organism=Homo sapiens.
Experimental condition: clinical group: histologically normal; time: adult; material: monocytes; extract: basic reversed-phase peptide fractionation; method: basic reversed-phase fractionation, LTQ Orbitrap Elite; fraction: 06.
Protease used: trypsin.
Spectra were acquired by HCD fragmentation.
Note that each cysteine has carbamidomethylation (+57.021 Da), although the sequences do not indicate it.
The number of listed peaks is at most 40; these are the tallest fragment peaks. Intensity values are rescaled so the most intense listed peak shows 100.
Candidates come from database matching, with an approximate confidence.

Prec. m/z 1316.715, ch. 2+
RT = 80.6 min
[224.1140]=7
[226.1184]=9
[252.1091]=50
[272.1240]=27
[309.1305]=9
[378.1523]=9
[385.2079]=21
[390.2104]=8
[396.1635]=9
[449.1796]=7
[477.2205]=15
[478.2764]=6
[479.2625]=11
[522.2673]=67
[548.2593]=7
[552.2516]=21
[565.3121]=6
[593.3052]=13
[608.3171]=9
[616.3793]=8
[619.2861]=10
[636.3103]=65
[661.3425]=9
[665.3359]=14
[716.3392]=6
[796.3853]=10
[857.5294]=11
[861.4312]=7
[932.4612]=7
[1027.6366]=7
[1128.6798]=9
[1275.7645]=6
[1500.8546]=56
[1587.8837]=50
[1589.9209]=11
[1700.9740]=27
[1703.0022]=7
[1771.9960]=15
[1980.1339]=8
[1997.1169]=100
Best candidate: [+43.0058]-DIIHNPQALSPQFTGILQLLQSR
Estimated confidence: 99%
Not ruled out: -
Calculated monoisotopic mass: 2631.4133 Da
Share of listed intensity explained: 80%
Bond coverage: 14 of 22
Measured neutral mass: 2631.415 Da
Order not shown by the fragments: D1-I2, P6-Q7, P11-Q12, G15-I16, L17-Q18, Q21-R23
What each peak is:
224.1140: internal HN-28
226.1184: internal PQ
252.1091: internal HN
272.1240: b2
385.2079: b3
390.2104: y3
477.2205: internal HNPQ
478.2764: internal IIHN
522.2673: b4
608.3171: a5
616.3793: y5
619.2861: b5-17
636.3103: b5
716.3392: b6-17
857.5294: y7
861.4312: b7
932.4612: b8
1027.6366: y9
1128.6798: y10
1275.7645: y11
1500.8546: y13
1587.8837: y14
1700.9740: y15
1771.9960: y16
1997.1169: y18